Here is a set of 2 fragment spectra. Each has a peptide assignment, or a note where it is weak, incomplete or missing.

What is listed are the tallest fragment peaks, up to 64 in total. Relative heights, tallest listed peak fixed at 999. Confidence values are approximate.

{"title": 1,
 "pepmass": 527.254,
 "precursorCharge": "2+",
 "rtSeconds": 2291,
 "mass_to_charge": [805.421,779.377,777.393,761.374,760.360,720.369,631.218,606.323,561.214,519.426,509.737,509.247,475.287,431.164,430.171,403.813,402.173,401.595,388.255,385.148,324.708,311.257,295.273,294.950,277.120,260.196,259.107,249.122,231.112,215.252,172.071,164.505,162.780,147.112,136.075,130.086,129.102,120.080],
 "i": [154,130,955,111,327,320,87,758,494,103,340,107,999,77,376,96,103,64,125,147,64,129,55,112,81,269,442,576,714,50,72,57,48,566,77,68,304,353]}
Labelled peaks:
y1 +K	147.112
y2 +L	260.196
y3 +Q	388.255
y4 +S	475.287
y5 +M	606.323
y6 +N	720.369
y7 +G	777.393
b2 +EF	277.120
y1-H2O	129.102
y1-NH3	130.086
y7-NH3	760.360
b2-H2O	259.107
b4-H2O	430.171
b5-H2O	561.214
a2	249.122
int GN	172.071
immonium F	120.080
ID: EFGNMSQLK (prob. 0.99)
Elemental formula: C45H72N12O15S
Calculated mass: 1052.4961 Da
Protein: Toll-like receptor 1 (TLR1, Q15399)

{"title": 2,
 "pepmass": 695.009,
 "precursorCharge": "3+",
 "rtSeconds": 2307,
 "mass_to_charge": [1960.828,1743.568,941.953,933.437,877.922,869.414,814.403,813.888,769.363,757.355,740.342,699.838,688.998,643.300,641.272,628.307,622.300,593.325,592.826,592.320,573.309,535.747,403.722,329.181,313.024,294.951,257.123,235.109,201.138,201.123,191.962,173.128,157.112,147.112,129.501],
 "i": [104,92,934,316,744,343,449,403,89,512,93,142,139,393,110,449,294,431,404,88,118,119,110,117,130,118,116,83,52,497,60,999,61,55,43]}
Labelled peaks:
y1 +K	147.112
y6	769.363
y9²⁺ +N[Deamidated]SV	535.747
y11²⁺ +SQ	643.300
y12²⁺ +I	699.838
y13²⁺ +D	757.355
y14²⁺ +L	813.888
y15²⁺ +Q	877.922
y16²⁺ +Q	941.953
y16³⁺	628.307
b2 +SL	201.123
b3 +Q	329.181
y15-NH3²⁺	869.414
y16-NH3²⁺	933.437
a2	173.128
parent-H2O³⁺	688.998
int QQ	257.123
ID: SLQQLDISQN[Deamidated]SVSYDEKK (prob. 0.75); or SLQQLDISQ[Deamidated]NSVSYDEKK (prob. 0.25)
Protein: Toll-like receptor 1 (TLR1, Q15399)

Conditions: Sample: Homo sapiens. The peptides come from proteins digested with trypsin. Fragmentation mode: HCD.